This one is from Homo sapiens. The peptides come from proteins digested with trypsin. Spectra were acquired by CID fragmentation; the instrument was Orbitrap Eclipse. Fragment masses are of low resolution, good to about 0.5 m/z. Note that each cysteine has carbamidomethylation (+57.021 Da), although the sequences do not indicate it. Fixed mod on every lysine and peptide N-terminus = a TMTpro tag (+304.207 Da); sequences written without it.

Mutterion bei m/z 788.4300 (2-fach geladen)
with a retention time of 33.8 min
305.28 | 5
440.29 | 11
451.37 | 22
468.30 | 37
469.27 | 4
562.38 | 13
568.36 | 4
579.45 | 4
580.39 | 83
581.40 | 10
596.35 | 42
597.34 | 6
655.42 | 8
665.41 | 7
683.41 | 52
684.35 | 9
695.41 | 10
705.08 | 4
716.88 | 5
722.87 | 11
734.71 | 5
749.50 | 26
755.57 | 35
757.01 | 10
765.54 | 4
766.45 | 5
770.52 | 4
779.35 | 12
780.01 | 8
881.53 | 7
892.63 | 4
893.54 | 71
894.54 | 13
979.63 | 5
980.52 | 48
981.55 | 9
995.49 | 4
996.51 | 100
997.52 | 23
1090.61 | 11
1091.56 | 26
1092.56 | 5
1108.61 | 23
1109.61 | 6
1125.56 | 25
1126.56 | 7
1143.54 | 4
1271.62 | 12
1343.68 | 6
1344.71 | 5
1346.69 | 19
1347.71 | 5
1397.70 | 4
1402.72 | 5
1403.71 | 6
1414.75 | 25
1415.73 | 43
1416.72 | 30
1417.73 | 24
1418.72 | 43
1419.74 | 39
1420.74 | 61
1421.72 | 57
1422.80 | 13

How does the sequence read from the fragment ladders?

The neutral mass calculated from the precursor m/z 788.4300 and charge 2+ is 1574.845 Da.

y series (read from the C-terminus; start 19.018, water plus a proton):
y1 451.37: +432.35 = K(+304.21)
y2 580.39: +129.02 = E
y3 695.41: +115.02 = D
y5 893.54: +198.13 = perhaps P + T, or V + V (order unknown)
y6 980.52: +86.98 = S
y7 1108.61: +128.09 = Q
The gap from the last y ion to the whole peptide (MH+) is 467.24, which corresponds to Y with the terminal +304.21

b ladder, read from the N-terminal end, beginning with a proton (1.007):
b1 468.30: +467.29 = Y with the terminal +304.21
b2 596.35: +128.05 = Q
b3 683.41: +87.06 = S
b5 881.53: +198.12 = perhaps P + T, or V + V (order unknown)
b6 996.51: +114.98 = D
b7 1125.56: +129.05 = E
Gap between the last b ion and the whole peptide (MH+, less water): 432.28 = K(+304.21)

That gives YQS[198.12]DEK; these steps do not settle the rest.

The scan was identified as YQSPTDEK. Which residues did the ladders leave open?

198.12 Da is PT, whose residues add up to 198.100.
Calculated mass 1574.844 Da; observed 1574.845 Da.

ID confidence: firm, 99%
Peaks accounted for: 440.29 = a1; 451.37 = y1; 468.30 = b1; 469.27 = b1 isotope; 562.38 = y2-H2O; 568.36 = a2; 579.45 = b2-NH3; 580.39 = y2; 581.40 = y2 isotope; 596.35 = b2; 597.34 = b2 isotope; 655.42 = a3; 665.41 = b3-H2O; 683.41 = b3; 684.35 = b3 isotope; 695.41 = y3; 881.53 = b5; 893.54 = y5; 894.54 = y5 isotope; 979.63 = b6-NH3; 980.52 = y6; 981.55 = y6 isotope; 996.51 = b6; 997.52 = b6 isotope; 1090.61 = y7-H2O; 1091.56 = y7-NH3; 1092.56 = y7-NH3 isotope; 1108.61 = y7; 1109.61 = y7 isotope; 1125.56 = b7; 1126.56 = b7 isotope